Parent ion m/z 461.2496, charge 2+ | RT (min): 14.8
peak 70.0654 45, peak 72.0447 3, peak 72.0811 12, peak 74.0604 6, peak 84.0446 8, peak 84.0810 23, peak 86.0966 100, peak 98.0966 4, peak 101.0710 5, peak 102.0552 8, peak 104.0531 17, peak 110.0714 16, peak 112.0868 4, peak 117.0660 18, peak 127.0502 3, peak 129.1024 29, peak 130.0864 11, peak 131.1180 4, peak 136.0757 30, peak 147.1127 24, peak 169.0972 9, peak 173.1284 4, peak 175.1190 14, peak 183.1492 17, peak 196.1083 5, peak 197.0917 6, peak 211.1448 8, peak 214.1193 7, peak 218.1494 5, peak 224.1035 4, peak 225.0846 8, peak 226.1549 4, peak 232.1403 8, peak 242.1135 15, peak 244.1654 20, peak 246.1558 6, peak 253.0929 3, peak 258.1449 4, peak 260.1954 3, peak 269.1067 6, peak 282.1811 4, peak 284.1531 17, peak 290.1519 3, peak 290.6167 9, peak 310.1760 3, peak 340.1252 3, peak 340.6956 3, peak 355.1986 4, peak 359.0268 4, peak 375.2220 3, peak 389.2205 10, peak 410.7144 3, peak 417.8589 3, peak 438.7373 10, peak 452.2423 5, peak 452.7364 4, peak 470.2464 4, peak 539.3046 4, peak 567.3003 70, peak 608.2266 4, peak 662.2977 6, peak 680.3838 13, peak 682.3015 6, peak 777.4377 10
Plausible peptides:
  [Carbamidomethyl]-SPLPSHAR (0.80)
Assigned peaks: 86.0966 -> L/I immonium, 567.3003 -> y5, 70.0654 -> P immonium, 117.0660 -> a1, 284.1531 -> y5 2+, 183.1492 -> PL-CO internal, 110.0714 -> H immonium, 242.1135 -> b2, 175.1190 -> y1, 680.3838 -> y6, 389.2205 -> y7 2+, 777.4377 -> y7, 211.1448 -> PL internal, 214.1193 -> a2, 246.1558 -> y2, 470.2464 -> y4, 355.1986 -> b3, 452.7364 -> precursor-NH3 2+, 112.0868 -> R-NH3 immonium, 224.1035 -> b2-H2O, 340.6956 -> y6 2+

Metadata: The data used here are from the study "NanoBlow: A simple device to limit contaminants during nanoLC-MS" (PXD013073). The sample originates from Mus musculus. Sample conditions: material: brain tryptic digest; dose: 100 ng peptide injected. Digestion of the proteins employed trypsin. Data were collected with HCD fragmentation on Q Exactive.